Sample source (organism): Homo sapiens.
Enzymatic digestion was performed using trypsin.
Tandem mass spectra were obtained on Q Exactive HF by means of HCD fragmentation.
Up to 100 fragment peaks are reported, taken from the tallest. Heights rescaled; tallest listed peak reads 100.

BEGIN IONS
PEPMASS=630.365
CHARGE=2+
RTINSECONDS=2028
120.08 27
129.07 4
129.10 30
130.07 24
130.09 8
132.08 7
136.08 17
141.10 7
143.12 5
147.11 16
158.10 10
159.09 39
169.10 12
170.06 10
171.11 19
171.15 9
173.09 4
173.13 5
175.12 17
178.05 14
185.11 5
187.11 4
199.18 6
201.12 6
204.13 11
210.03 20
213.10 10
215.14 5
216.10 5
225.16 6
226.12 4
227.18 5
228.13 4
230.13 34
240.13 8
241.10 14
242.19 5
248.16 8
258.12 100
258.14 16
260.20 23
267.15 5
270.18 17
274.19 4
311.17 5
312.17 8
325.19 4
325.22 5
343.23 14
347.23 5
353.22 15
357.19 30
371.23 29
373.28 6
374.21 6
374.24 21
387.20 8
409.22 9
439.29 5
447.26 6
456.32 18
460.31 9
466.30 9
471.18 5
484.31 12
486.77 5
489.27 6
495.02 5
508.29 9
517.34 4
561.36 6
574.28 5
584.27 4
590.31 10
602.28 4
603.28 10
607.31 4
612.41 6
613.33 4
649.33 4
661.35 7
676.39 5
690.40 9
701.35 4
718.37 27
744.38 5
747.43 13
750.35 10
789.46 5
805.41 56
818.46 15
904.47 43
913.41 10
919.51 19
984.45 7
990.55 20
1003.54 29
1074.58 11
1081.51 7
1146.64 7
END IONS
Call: IGVATAADTLVTK
Estimated confidence: 0.99
Could also be: none
Molecular formula: C55H98N14O19; Cleavages seen: 12 of 12; Species: Homo sapiens; Observed mass: 1258.715 Da; Residues whose order the peaks leave open: none
Fragment matches: 129.10 y1-H2O; 990.55 y10; 171.11 b2; 919.51 y9; 270.18 b3; 147.11 y1; 818.46 y8; 747.43 y7; 460.31 y4; 130.09 y1-NH3; 248.16 y2; 1146.64 y12; 561.36 y5; 374.21 y7 2+; 143.12 a2; 676.39 y6; 486.77 y10-H2O 2+; 242.19 a3; 347.23 y3